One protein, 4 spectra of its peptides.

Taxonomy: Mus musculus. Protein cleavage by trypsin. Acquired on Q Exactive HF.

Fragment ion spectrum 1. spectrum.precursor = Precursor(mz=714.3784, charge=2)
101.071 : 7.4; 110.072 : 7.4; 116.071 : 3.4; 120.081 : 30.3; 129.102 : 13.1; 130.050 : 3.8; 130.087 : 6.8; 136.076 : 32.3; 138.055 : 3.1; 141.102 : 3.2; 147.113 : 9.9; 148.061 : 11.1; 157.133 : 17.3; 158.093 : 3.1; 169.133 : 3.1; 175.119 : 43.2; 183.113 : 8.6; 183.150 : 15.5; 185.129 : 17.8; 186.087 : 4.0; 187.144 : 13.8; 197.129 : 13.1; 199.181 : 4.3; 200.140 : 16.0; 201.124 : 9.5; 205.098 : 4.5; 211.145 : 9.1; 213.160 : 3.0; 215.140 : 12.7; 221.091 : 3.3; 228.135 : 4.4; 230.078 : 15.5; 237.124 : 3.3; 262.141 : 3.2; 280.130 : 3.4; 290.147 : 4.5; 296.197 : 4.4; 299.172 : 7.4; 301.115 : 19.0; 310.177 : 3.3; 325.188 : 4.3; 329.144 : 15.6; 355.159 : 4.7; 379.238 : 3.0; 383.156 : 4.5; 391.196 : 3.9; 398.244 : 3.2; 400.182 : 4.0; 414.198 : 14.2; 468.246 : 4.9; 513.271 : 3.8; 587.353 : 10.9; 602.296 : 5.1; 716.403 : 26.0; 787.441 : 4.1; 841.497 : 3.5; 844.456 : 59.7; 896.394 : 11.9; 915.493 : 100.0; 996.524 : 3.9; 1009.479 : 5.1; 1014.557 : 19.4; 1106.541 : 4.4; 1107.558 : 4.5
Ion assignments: 175.119 [y1], 290.147 [y2], 587.353 [y5], 716.403 [y6], 787.441 [y7], 844.456 [y8], 915.493 [y9], 1014.557 [y10], 185.129 [b2], 299.172 [b3], 414.198 [b4], 513.271 [b5], 158.093 [y1-NH3], 157.133 [a2], 186.087 [internal-AN], 228.135 [internal-VAG], 230.078 [internal-ND], 301.115 [internal-AND], 400.182 [internal-ANDV]
Sequence: LANDVAGAEALLDR [near certain]

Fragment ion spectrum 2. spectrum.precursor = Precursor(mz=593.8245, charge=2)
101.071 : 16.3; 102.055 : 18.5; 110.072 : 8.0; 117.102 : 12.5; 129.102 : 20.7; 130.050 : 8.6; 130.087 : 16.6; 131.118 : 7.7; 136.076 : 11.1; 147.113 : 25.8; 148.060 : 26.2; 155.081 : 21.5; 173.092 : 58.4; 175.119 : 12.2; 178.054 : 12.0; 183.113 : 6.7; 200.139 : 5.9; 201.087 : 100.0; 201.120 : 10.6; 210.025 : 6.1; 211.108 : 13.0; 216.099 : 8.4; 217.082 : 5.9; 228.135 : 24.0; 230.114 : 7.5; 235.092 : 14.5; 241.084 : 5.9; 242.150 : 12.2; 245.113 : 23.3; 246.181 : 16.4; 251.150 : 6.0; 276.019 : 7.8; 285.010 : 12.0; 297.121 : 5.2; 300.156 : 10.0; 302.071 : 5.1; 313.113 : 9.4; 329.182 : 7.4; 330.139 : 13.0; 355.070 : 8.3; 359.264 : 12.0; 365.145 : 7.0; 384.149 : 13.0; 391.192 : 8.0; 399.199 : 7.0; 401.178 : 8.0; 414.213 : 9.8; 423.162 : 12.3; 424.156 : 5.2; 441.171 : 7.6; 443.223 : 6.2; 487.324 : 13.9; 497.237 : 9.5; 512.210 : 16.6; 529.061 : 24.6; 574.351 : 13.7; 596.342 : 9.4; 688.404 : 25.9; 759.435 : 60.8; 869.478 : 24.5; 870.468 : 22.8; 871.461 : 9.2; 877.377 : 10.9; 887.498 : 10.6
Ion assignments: 147.113 [y1], 246.181 [y2], 359.264 [y3], 487.324 [y5], 574.351 [y6], 688.404 [y7], 759.435 [y8], 887.498 [y9], 201.087 [b2], 300.156 [b3], 129.102 [y1-H2O], 130.087 [y1-NH3], 869.478 [y9-H2O], 870.468 [y9-NH3], 173.092 [a2], 200.139 [internal-VQ-CO], 216.099 [internal-SGA], 228.135 [internal-VQ], 242.150 [internal-GAI], 329.182 [internal-SGAI], 330.139 [internal-ANSG], 401.178 [internal-QANS], 101.071 [imm. Q], 102.055 [imm. E]
Sequence: AEVQANSGAIVK [near certain]

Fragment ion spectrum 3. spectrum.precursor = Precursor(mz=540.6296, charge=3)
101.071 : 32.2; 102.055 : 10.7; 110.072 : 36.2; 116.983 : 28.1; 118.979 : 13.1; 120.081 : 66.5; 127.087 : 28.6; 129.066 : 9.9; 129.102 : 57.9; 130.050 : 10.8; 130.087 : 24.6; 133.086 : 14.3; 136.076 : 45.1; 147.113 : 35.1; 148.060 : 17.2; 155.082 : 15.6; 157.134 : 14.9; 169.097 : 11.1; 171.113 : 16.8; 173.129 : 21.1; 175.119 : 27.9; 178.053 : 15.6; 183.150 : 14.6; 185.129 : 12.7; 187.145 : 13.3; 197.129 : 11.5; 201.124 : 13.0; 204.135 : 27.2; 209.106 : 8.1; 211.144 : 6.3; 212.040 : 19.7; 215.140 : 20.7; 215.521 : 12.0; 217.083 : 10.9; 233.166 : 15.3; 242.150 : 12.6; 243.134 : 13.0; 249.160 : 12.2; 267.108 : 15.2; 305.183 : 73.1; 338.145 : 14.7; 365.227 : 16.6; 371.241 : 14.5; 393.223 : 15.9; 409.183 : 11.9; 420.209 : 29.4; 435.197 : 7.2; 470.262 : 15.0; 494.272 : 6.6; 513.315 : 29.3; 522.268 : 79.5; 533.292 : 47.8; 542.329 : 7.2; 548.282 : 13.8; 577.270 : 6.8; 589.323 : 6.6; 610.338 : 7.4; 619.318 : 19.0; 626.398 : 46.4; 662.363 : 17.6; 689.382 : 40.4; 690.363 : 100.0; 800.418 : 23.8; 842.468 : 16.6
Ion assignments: 147.113 [y1], 204.135 [y2], 305.183 [y3], 420.209 [y4], 533.292 [y5], 689.382 [y7], 185.129 [b2], 393.223 [b4], 522.268 [b5], 619.318 [b6], 690.363 [b7], 129.102 [y1-H2O], 130.087 [y1-NH3], 800.418 [y8-NH3], 157.134 [a2], 365.227 [a4], 494.272 [a5], 662.363 [a7], 338.145 [internal-AHE], 409.183 [internal-AAHE], 435.197 [internal-AHEP], 101.071 [imm. Q], 102.055 [imm. E], 110.072 [imm. H]
Sequence: LAAHEPAIQGVLDTGK [near certain]

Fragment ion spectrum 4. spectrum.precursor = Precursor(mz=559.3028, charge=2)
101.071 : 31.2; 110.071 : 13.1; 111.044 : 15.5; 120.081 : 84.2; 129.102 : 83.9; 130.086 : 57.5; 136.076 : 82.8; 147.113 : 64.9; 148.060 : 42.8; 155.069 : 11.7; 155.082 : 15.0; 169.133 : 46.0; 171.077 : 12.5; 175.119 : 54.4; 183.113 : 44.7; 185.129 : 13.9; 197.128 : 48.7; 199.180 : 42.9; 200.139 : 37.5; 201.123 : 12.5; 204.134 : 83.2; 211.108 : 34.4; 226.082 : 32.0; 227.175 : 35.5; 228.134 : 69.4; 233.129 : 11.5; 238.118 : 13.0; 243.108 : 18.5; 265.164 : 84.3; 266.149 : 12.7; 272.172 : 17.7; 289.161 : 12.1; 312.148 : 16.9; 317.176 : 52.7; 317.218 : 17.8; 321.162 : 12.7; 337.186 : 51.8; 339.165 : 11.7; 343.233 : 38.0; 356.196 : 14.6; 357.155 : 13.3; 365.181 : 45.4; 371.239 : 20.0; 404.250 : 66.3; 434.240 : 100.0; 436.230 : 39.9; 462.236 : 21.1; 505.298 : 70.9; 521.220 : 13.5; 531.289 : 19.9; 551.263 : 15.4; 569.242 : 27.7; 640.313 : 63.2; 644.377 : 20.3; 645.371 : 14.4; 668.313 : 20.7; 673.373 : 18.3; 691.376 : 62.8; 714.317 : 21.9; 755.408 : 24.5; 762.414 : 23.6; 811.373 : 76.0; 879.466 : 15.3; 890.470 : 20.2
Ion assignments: 147.113 [y1], 204.134 [y2], 317.218 [y3], 404.250 [y4], 505.298 [y5], 691.376 [y6], 762.414 [y7], 890.470 [y8], 228.134 [b2], 356.196 [b3], 129.102 [y1-H2O], 130.086 [y1-NH3], 673.373 [y6-H2O], 337.186 [y6-H2O 2+], 211.108 [b2-NH3], 339.165 [b3-NH3], 200.139 [a2], 101.071 [imm. Q]
Sequence: LNQAWTSLGK [near certain]

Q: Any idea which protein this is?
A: Spectrin alpha chain, non-erythrocytic 1 (Sptan1, P16546).